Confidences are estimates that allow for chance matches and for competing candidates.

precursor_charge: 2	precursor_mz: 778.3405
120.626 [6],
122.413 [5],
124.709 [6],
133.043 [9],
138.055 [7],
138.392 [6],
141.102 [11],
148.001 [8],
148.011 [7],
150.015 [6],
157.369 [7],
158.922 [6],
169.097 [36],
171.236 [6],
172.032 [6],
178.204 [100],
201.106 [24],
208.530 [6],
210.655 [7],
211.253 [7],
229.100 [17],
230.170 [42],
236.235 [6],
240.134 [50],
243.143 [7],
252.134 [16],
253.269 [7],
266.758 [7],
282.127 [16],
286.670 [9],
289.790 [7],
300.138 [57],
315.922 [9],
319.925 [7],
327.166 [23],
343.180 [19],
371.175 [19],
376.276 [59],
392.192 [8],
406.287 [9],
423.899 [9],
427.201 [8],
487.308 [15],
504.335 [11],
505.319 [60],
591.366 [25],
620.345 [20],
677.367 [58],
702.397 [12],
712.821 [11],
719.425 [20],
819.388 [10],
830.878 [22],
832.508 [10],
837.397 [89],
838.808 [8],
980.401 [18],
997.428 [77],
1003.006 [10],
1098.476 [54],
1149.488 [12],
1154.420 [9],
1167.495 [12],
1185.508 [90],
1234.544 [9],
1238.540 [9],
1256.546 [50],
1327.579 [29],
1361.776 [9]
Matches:
#1 MPAASTC[+57.0215]C[+57.0215]GDEK[+229.1629] (prob. 0.99)
Chemical formula: C58[13C]4H103N16[15N]O23S3
Monoisotopic mass: 1554.6679 Da
Explained intensity: 68%
Cleavages seen: 11 of 11
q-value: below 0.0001
Measured neutral mass: 1554.666 Da
Residues the ladder does not order: none
Peak identities: 376.276 y1, 505.319 y2, 620.345 y3, 677.367 y4, 837.397 y5, 997.428 y6, 1098.476 y7, 1185.508 y8, 1256.546 y9, 1327.579 y10, 712.821 y11 2+, 229.100 b2, 300.138 b3, 371.175 b4, 487.308 y2-H2O, 819.388 y5-H2O, 980.401 y6-NH3, 1167.495 y8-H2O, 1238.540 y9-H2O, 282.127 b3-H2O, 201.106 a2, 343.180 a4, 141.102 internal PA-CO, 169.097 internal PA, 240.134 internal PAA, 327.166 internal PAAS, 133.043 immonium C(cam), 230.170 intact tag

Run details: Species of origin: Mus musculus. Proteins were cut into peptides with trypsin. Which instrument and fragmentation? Orbitrap Fusion Lumos and HCD.